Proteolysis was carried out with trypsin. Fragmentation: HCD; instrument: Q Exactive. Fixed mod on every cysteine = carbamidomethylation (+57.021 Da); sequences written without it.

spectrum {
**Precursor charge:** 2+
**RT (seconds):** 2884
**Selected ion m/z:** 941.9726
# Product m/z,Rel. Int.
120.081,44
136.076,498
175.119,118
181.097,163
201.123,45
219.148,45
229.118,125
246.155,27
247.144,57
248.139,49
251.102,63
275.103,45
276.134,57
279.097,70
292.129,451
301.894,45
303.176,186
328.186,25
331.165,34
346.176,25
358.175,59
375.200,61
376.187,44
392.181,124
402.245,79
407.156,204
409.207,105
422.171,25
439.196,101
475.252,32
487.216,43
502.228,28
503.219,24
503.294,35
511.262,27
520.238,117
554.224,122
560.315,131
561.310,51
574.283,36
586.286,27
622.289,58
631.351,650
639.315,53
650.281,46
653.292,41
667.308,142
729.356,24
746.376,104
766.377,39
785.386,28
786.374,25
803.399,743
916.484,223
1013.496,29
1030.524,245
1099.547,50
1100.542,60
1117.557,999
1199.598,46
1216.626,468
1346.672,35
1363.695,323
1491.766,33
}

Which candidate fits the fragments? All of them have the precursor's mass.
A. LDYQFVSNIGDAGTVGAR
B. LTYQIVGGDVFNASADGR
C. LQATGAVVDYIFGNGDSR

Pick A, LDYQFVSNIGDAGTVGAR. Matched b and y ions stand at 20 for A, 1 for B and 1 for C.

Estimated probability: 99%
Ion assignments: y12 = 1117.557; y9 = 803.399; y7 = 631.351; Imm-Y = 136.076; y13 = 1216.626; internal YQ = 292.129; y14 = 1363.695; y11 = 1030.524; y10 = 916.484; internal DYQ = 407.156; y3 = 303.176; b5 = 667.308; y6 = 560.315; b2 = 229.118; b3 = 392.181; internal DYQF = 554.224; y1 = 175.119; b4 = 520.238; y8 = 746.376; internal YQF = 439.196; y4 = 402.245; internal DY = 279.097; internal DY-CO = 251.102; internal QFV = 375.200; y12-H2O 13C = 1100.542; internal FV = 247.144; internal QF = 276.134; a5 = 639.315; y12-H2O = 1099.547; internal QF-CO = 248.139; b5-NH3 = 650.281; y13-NH3 = 1199.598; internal FV-CO = 219.148; a2 = 201.123; Imm-F = 120.081; b6 = 766.377; y14-NH3 = 1346.672; y5 = 503.294; y15 = 1491.766; y11-NH3 = 1013.496; b4-H2O = 502.228; y9-H2O = 785.386; y2 = 246.155; y9-NH3 = 786.374; y8-NH3 = 729.356